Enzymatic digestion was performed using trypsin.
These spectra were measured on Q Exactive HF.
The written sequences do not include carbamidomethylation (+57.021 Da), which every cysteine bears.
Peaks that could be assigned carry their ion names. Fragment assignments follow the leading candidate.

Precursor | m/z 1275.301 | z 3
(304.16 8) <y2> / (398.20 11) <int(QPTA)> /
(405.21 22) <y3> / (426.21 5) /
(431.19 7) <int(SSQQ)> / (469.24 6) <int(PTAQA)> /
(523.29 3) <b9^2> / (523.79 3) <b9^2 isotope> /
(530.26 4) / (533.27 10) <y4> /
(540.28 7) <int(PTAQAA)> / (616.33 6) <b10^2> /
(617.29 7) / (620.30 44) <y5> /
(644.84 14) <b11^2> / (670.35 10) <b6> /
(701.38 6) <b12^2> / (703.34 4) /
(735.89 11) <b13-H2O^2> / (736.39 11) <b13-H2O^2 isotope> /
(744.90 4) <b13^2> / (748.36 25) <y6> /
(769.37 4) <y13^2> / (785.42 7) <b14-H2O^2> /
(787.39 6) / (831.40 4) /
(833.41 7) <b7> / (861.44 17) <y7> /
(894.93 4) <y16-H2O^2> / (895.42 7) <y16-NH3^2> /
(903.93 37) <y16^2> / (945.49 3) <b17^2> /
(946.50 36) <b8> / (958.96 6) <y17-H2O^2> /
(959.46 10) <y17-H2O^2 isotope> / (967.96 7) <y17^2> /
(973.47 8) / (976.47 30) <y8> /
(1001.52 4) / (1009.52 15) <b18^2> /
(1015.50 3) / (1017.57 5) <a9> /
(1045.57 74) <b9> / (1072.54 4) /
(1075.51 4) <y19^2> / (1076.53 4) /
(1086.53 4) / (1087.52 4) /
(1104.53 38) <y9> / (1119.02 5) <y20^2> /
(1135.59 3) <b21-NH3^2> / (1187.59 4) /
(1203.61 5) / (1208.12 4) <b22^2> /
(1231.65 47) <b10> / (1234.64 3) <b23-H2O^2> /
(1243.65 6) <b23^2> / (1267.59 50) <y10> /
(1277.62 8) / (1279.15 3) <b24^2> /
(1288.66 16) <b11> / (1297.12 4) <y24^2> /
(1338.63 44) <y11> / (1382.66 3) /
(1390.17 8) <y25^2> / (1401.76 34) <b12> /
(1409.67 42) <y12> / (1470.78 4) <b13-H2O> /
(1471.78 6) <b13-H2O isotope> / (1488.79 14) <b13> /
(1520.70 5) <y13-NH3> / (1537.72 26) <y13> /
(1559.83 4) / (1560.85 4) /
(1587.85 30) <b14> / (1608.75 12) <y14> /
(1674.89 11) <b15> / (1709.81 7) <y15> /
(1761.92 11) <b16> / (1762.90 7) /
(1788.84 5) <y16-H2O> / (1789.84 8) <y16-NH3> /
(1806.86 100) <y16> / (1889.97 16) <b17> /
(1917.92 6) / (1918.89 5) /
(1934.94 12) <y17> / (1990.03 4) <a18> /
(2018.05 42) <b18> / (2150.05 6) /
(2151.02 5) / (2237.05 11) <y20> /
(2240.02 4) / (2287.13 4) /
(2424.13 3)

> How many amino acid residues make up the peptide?
It contains 34 residues.

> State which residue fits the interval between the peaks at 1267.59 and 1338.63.
The spacing comes out at 71.04. That corresponds to alanine (A), residue mass 71.04.

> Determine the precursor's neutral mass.
Computed: 3822.881 Da. Method: (m/z − 1.00728) × 3.

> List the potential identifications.
RPITSDYIVWGLSVSSQQPTAQAAYQDLQSQTER
How sure: very strong